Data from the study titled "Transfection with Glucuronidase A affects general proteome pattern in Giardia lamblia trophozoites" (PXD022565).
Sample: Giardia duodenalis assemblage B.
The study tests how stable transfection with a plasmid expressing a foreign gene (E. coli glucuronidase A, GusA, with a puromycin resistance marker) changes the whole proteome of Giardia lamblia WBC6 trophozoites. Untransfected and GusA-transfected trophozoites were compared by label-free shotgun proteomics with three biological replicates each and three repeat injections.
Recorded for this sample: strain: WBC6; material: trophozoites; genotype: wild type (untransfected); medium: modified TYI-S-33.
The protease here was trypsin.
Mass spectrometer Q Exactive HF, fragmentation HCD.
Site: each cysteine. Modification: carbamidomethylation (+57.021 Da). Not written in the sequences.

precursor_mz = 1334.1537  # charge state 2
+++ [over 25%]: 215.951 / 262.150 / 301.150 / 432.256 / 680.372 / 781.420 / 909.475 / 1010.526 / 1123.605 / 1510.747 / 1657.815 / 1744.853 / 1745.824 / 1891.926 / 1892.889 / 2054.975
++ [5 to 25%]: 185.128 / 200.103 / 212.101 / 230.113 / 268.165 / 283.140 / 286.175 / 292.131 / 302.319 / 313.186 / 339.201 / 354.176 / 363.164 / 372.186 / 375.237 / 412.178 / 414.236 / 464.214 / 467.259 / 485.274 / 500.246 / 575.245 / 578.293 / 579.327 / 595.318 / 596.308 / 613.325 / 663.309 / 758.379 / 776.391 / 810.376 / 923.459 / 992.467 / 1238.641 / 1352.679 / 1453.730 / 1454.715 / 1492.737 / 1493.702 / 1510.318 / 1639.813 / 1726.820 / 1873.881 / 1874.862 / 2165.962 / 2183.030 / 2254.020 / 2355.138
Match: IAQTAQYFSFGTNDLTQTTFGISR [firm]
Modifications: none
Chemical formula: C119H179N31O39
Calculated monoisotopic mass: 2666.2976 Da
Mass error: -1.8 ppm
Explained intensity: 82%
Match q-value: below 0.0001
Protein: Pyruvate, phosphate dikinase (QR46_0698, A0A132NZX6)
Residues: 764-787
Ions assigned: y14 = 1510.75, y16 = 1744.85, y17 = 1891.93, b15 = 1657.82, y2 = 262.15, y18 = 2054.98, y4 = 432.26, y7 = 781.42, y9 = 1010.53, y10 = 1123.61, y6 = 680.37, y8 = 909.48, internal AQT = 301.15, y5 = 579.33, y12 = 1352.68, y13 = 1453.73, b3 = 313.19, y19 = 2183.03, internal AQT-H2O = 283.14, b5 = 485.27, internal AQ = 200.10, b4 = 414.24, y11 = 1238.64, b7 = 776.39, internal AQTA = 372.19, b5-H2O = 467.26, b6 = 613.33, internal TAQY = 464.21, internal QT = 230.11, y14-H2O = 1492.74, b9-H2O = 992.47, b7-H2O = 758.38, b2 = 185.13, b8 = 923.46, y17-H2O = 1873.88, b6-H2O = 595.32, y17-NH3 = 1874.86, internal AQY = 363.16, b6-NH3 = 596.31, internal QT-H2O = 212.10, y15-H2O = 1639.81, y16-H2O = 1726.82, internal QY = 292.13, y21 = 2355.14, y3 = 375.24, y14-NH3 = 1493.70